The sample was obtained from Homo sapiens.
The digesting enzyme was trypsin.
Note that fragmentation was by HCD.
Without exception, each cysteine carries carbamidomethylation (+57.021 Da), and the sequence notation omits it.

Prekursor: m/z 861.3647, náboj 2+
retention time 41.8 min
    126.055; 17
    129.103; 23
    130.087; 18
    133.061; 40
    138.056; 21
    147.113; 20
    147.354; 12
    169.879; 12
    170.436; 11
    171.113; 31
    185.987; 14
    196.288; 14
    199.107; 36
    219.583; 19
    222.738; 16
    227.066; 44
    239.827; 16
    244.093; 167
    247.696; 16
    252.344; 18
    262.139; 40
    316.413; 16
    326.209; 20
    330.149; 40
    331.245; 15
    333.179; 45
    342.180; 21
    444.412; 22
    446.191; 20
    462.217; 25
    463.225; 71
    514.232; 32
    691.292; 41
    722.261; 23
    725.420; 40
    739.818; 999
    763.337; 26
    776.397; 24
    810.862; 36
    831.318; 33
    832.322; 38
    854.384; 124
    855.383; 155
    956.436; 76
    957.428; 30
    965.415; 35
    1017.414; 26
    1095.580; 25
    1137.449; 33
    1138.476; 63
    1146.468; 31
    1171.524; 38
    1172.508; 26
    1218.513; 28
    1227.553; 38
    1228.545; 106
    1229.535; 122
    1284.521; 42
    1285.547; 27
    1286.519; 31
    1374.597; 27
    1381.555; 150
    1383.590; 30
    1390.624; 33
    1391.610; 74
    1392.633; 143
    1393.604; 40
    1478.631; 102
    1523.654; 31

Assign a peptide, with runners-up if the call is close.
DQPPFGDSDDSVEADK (very strong)

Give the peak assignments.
{"y1-H2O": 129.10, "y1-NH3": 130.09, "y1": 147.11, "b2-NH3": 227.07, "b2": 244.09, "y2": 262.14, "y3": 333.18, "internal PPF": 342.18, "y4": 462.22, "internal PPFGD": 514.23, "y13²⁺": 691.29, "y14²⁺": 739.82, "y7": 763.34, "y9": 965.42, "y11": 1137.45, "y12": 1284.52, "y13": 1381.56, "y14": 1478.63}